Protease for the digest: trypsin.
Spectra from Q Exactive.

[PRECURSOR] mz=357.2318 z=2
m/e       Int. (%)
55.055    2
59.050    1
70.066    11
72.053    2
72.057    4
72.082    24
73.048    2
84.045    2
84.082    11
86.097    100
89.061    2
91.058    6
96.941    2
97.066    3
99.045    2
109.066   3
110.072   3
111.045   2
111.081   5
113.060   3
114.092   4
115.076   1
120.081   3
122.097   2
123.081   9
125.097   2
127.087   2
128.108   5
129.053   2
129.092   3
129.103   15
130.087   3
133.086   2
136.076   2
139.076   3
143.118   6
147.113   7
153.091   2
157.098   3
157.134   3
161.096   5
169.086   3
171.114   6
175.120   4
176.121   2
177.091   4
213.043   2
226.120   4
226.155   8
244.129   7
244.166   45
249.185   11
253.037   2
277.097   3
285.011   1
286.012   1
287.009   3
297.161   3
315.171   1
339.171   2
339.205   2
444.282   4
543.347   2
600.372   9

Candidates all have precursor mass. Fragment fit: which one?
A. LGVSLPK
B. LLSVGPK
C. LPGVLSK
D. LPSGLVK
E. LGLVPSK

It is A, LGVSLPK.

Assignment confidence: near certain
Fragment matches: [(147.113, "y1+"), (244.166, "y2+"), (444.282, "y4+"), (543.347, "y5+"), (600.372, "y6+"), (171.114, "b2+"), (129.103, "y1-H2O+"), (130.087, "y1-NH3+"), (226.155, "y2-H2O+"), (339.205, "b4-H2O+"), (143.118, "a2+"), (157.098, "int(GV)"), (226.120, "int(GVS-H2O)"), (244.129, "int(GVS)"), (70.066, "imm(P)"), (72.082, "imm(V)"), (84.082, "imm(K-NH3)"), (86.097, "imm(L/I)")]